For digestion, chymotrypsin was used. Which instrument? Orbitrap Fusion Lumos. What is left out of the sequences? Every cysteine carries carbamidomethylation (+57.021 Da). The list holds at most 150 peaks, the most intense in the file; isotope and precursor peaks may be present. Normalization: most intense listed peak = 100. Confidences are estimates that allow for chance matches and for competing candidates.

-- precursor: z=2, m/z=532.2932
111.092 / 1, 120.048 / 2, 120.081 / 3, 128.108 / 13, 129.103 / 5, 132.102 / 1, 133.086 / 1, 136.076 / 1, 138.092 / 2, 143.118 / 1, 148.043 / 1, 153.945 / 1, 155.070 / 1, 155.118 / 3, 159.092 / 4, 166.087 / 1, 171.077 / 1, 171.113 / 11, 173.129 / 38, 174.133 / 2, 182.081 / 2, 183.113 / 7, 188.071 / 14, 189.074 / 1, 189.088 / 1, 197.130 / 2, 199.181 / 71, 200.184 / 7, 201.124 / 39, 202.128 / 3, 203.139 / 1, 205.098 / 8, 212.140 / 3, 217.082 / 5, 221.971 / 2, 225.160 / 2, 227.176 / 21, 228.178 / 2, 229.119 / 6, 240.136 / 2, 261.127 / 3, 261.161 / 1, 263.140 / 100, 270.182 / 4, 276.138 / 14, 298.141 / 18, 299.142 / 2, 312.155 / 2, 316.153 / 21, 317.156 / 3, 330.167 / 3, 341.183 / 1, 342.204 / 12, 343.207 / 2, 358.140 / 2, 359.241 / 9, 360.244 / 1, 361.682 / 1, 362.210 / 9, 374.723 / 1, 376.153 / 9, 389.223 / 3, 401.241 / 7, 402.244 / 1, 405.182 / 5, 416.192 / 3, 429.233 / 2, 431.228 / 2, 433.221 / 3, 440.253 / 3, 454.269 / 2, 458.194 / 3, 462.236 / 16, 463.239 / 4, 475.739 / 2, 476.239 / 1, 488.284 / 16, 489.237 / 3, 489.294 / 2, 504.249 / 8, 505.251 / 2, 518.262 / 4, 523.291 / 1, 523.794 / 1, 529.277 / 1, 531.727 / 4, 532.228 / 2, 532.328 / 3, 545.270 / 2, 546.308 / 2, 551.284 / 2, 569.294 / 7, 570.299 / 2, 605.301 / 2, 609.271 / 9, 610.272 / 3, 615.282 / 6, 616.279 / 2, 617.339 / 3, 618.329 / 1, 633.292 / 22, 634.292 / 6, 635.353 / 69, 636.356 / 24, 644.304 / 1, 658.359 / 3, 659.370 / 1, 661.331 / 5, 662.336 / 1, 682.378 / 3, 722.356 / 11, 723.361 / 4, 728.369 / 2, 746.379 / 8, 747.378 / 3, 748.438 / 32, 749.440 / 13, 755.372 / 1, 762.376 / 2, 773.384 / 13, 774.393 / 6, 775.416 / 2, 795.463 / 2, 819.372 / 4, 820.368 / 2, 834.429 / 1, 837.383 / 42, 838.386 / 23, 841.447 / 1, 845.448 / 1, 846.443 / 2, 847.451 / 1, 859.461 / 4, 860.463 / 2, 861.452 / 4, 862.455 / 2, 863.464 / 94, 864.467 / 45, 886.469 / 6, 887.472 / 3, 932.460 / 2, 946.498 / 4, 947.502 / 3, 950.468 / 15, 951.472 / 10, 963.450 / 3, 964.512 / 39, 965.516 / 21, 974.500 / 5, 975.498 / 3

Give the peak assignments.
y2 (203.14); y3 (359.24); y4 (488.28); y5 (635.35); y6 (748.44); y6^2 (374.72); y7 (863.46); y8 (964.51); b2 (201.12); b3 (316.15); b4 (429.23); b7 (861.45); b7^2 (431.23); y5-H2O (617.34); y5-NH3 (618.33); y7-H2O (845.45); y7-NH3 (846.44); y8-H2O (946.50); b2-H2O (183.11); b3-H2O (298.14); a2 (173.13); a4 (401.24); prec-H2O^2 (523.29); internal TD-CO (189.09); internal TD (217.08); internal DI (229.12); internal IF (261.16); internal TDI-H2O (312.16); internal TDI (330.17); internal FER (433.22); internal IFER (546.31); imm. F (120.08); a2 13C (174.13); b2 13C (202.13); b3-H2O 13C (299.14); b3 13C (317.16); y3 13C (360.24); a4 13C (402.24); prec-H2O^2 13C (523.79); y5 13C (636.36); y6 13C (749.44); y7-NH3 13C (847.45); b7 13C (862.46); y7 13C (864.47); y8-H2O 13C (947.50); y8 13C (965.52)

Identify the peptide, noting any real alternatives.
VTDIFERIA
Posterior probability: 99%